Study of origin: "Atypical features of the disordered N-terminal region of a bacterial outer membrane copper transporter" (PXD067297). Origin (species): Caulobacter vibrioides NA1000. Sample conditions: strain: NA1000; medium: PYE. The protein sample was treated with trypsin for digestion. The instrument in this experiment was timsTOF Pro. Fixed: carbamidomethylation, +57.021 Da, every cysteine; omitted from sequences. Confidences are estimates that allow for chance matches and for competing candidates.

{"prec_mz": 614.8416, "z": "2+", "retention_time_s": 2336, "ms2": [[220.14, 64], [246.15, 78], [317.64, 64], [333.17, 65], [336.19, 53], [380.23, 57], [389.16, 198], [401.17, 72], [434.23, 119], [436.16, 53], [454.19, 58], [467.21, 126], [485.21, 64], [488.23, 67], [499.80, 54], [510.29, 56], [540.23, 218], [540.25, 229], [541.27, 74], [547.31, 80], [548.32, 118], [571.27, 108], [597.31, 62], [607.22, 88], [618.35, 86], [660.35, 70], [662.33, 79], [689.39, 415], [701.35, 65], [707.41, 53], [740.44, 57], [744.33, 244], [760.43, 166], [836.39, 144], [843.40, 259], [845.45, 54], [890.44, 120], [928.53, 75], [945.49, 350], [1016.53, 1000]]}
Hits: {"LVAGDLDVLADK": "80%"}
What each peak is:
mz,ion
333.17,y3+
660.35,y6+
945.49,y9+
1016.53,y10+